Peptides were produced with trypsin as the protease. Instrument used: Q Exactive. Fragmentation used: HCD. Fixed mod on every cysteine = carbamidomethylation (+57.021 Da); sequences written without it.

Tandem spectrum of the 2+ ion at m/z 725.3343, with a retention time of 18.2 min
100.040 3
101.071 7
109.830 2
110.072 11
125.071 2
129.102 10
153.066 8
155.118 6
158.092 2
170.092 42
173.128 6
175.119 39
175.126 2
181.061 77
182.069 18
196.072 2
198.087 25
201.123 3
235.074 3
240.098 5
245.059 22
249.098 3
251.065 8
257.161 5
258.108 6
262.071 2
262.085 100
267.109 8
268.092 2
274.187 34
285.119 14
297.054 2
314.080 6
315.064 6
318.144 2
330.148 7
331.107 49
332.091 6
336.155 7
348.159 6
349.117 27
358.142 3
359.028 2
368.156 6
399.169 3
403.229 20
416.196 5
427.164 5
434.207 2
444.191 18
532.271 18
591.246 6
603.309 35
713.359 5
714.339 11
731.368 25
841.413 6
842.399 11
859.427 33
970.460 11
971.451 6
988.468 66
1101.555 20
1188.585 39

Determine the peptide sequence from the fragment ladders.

A precursor at m/z 725.3343 with charge 2+ means a neutral mass of 1448.654 Da.

y series | from C-terminus | start H2O + H+ (19.018):
y1 175.119: +156.101 = R
y2 274.187: +99.068 = V
y3 403.229: +129.042 = E
y4 532.271: +129.042 = E
y5 603.309: +71.038 = A
y6 731.368: +128.059 = Q
y7 859.427: +128.059 = Q
y8 988.468: +129.041 = E
y9 1101.555: +113.087 = L/I
y10 1188.585: +87.030 = S
Interval from the last y ion to the full peptide (MH+): 261.08 = possibly C(+57.02) + T, or M(+15.99) + N

b series read N-terminus first; origin at a proton (1.007):
b2 262.085: +261.078 = possibly C(+57.02) + T, or M(+15.99) + N
b3 349.117: +87.032 = S
b5 591.246: +242.129 = possibly E + L/I, or K + N

The steps fix [261.078 Da]SLEQQAEEVR, where a mass stands for residues that they leave open. Mass does not tell L from I, so L stands for either.

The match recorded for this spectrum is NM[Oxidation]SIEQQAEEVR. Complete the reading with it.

NM[Oxidation] accounts for the 261.078 gap (calc. 261.078).
Calculated mass 1448.657 Da; observed 1448.654 Da.

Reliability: almost certain
Fragment matches: y(1)+ = 175.119; y(2)+ = 274.187; y(3)+ = 403.229; y(4)+ = 532.271; y(5)+ = 603.309; y(6)+ = 731.368; y(7)+ = 859.427; y(8)+ = 988.468; y(9)+ = 1101.555; y(10)+ = 1188.585; b(2)+ = 262.085; b(3)+ = 349.117; b(5)+ = 591.246; y(1)-NH3+ = 158.092; y(2)-NH3+ = 257.161; y(6)-H2O+ = 713.359; y(6)-NH3+ = 714.339; y(7)-H2O+ = 841.413; y(7)-NH3+ = 842.399; y(8)-H2O+ = 970.460; b(2)-CH4SO+ = 198.087; b(2)-NH3+ = 245.059; b(3)-CH4SO+ = 285.119; b(3)-H2O+ = 331.107; b(3)-NH3+ = 332.091; b(4)-H2O+ = 444.191; int. SI-CO = 173.128; int. SI = 201.123; int. M[Oxidation]S = 235.074; int. EQ-H2O = 240.098; int. EQ = 258.108; int. M[Oxidation]SI-H2O = 330.148; int. M[Oxidation]SI = 348.159; imm. Q = 101.071